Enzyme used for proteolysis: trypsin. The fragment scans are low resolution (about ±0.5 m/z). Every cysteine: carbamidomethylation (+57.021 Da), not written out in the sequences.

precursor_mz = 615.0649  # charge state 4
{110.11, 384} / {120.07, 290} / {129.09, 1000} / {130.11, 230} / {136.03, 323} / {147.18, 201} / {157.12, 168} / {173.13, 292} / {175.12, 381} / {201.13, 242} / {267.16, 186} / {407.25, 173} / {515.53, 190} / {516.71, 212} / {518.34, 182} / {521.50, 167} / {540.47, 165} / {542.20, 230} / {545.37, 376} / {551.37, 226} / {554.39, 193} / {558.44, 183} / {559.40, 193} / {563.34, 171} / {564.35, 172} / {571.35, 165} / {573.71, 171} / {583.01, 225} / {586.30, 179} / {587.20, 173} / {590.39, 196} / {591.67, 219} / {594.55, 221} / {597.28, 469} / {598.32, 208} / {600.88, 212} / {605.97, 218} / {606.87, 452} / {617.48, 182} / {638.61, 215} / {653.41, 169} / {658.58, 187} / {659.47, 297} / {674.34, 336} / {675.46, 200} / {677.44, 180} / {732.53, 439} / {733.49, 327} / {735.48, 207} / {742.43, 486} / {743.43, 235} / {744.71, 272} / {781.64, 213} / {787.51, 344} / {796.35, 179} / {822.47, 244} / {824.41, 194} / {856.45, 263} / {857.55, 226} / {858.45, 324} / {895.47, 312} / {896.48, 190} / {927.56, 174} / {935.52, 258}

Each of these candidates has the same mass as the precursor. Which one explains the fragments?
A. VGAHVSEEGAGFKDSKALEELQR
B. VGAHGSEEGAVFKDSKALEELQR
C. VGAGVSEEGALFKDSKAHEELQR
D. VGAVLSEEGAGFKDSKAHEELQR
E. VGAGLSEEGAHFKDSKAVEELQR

VGAHGSEEGAVFKDSKALEELQR, labeled B. Count the b and y ions that match: 13 for A, 17 for B, 10 for C, 11 for D and 8 for E.

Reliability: 99%
Peak annotations: imm. H 110.11 | imm. F 120.07 | a2 129.09 | b2 157.12 | y1 175.12 | y4 545.37 | b12++ 571.35 | y5 674.34 | y12++ 732.53 | y6 787.51 | a9 796.35 | b9 824.41 | y7 858.45 | b10 895.47 | b10 isotope 896.48